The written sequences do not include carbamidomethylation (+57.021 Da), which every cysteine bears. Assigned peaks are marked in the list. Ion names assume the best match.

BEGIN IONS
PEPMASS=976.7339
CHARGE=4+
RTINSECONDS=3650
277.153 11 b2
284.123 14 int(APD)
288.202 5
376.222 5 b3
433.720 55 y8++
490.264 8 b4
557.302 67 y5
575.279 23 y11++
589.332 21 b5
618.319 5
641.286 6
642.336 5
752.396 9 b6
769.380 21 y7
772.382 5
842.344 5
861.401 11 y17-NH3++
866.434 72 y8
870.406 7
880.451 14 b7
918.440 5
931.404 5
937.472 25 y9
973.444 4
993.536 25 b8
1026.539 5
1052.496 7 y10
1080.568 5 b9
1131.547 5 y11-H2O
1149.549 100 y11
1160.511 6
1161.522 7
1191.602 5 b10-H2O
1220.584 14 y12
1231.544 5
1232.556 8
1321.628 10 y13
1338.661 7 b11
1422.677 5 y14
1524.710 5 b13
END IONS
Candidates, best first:
1. YIVNVYQISEEGEQSLILSTSQTTAPDAPPDPAVDR 99%
Mods: none
Molecular formula: C170H267N43O62
Precursor mass error: +0.1 ppm
Share of listed intensity explained: 87%
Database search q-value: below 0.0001
Source protein: Fibronectin (FN1, Q28275)
Protein positions: 750-785
Observed mass: 3902.906 Da
Order taken from the database: Y1-I2, G12-E13, Q14-Q22, P30-D31, P32-R36

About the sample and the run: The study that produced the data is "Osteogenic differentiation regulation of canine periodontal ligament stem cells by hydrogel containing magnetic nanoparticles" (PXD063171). Organism of origin: Canis lupus lupus. Experimental condition: material: periodontal ligament stem cells. Proteolytic enzyme: trypsin. The instrument was Q Exactive.